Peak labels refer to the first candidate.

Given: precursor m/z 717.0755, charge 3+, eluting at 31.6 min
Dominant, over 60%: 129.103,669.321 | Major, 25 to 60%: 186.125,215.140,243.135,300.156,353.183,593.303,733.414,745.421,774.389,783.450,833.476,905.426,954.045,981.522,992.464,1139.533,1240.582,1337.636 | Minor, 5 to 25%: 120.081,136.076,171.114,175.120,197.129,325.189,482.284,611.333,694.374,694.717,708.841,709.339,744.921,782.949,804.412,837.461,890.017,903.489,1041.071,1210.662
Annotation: 981.522 y8 | 1210.662 y10 | 733.414 y13++ | 782.949 y14++ | 833.476 y15++ | 890.017 y16++ | 954.045 y18++ | 243.135 b2 | 300.156 b3 | 129.103 y1-H2O | 353.183 b4-H2O | 215.140 a2 | 120.081 Imm-F | 783.450 y14++ M+1
Peptide candidates:
  ELGALTVGVVTKPFTFEGRK | 0.90
Mass error: +4.8 ppm | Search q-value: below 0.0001 | Observed mass: 2148.205 Da | Residues the ladder does not order: E1-L2, G8-V10, T11-K12, P13-K20

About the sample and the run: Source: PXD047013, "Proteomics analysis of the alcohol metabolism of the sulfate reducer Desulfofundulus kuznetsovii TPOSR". Sample origin: Desulfofundulus sp. TPOSR. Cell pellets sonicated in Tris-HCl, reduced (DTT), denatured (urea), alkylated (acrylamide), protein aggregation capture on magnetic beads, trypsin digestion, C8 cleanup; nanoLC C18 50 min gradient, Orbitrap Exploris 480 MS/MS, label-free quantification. The sample: strain: TPOSR (DSM 110707); genome: GCF_011393055.1; material: cells; treatment: lactate (20 mM) as electron donor; time: mid-exponential phase. Digestion: trypsin. Spectra were acquired by HCD fragmentation; the instrument was Orbitrap Exploris 480.